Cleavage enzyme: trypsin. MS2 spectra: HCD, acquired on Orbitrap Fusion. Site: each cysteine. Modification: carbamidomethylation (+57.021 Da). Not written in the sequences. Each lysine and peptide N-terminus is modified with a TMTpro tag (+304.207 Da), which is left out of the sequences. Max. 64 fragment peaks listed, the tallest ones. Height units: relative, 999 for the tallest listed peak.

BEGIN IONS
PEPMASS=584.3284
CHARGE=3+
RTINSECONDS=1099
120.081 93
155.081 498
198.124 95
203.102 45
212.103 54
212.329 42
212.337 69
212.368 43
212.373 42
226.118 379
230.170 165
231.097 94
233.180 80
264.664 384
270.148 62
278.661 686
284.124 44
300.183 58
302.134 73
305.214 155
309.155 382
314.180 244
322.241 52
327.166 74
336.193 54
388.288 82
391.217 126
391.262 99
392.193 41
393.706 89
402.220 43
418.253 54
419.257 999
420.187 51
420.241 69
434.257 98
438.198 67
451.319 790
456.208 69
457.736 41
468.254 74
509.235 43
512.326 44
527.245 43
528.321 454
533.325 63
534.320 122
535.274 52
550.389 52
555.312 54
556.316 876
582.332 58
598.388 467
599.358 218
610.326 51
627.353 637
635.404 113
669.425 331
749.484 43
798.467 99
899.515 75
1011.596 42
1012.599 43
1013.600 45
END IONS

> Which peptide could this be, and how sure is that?
NHAPGATEAFK
Certainty: firm

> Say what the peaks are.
{"451.319": "y1", "598.388": "y2", "669.425": "y3", "798.467": "y4", "899.515": "y5", "419.257": "b1", "556.316": "b2", "278.661": "b2^2", "627.353": "b3", "314.180": "b3^2", "391.217": "b5^2", "270.148": "b2-NH3^2", "610.326": "b3-NH3", "468.254": "b7-H2O^2", "391.262": "a1", "528.321": "a2", "599.358": "a3", "155.081": "internal-PG", "203.102": "internal-TE-CO", "226.118": "internal-APG", "231.097": "internal-TE", "284.124": "internal-ATE-H2O", "302.134": "internal-ATE", "327.166": "internal-PGAT", "456.208": "internal-PGATE", "527.245": "internal-PGATEA", "120.081": "immonium F", "305.214": "intact tag"}

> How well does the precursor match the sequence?
-1.5 ppm, based on a calculated m/z of 584.3292.

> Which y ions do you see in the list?
y1, y2, y3, y4 and y5.